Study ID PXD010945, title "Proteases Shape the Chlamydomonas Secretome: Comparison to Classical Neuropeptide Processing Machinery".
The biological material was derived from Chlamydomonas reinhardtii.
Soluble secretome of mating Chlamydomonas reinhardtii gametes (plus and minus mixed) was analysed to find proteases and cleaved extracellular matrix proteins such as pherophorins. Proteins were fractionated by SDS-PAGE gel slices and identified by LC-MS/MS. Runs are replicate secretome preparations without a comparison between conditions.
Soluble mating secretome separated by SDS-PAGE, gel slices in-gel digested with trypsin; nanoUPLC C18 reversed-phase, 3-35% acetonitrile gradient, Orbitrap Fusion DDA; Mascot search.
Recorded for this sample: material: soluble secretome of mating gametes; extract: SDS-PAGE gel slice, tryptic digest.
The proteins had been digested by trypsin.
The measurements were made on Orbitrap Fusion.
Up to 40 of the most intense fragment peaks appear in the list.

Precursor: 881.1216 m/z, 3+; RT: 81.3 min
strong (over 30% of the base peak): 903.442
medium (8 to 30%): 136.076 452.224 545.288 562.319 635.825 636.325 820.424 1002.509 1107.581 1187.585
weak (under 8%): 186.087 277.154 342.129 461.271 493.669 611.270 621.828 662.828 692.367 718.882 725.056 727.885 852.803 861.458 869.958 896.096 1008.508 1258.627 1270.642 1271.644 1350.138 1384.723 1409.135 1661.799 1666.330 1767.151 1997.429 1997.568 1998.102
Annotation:
136.076  imm Y
186.087  internal GQ
277.154  internal YL
342.129  internal PED
452.224  y9^2+
461.271  y5
545.288  y6-NH3
562.319  y6
635.825  b12^2+
636.325  b12^2+ isotope
692.367  b13^2+
718.882  b14-H2O^2+
727.885  b14^2+
820.424  b16^2+
869.958  b17^2+
903.442  y9
1002.509  y10
1008.508  b10
1107.581  b11
1187.585  y12
1258.627  y13
1270.642  b12
1271.644  b12 isotope
Rank 1: LSEAVVHNGTVYLAGQVPEDTSVGAK
Confidence in the match: 90%
Other possibilities: nothing close
PTMs: none | Bonds covered: 9 of 25 | Precursor neutral mass: 2640.343 Da | Stretches of unproven order: L1-T10, G15-Q16, P18-D20, S22-K26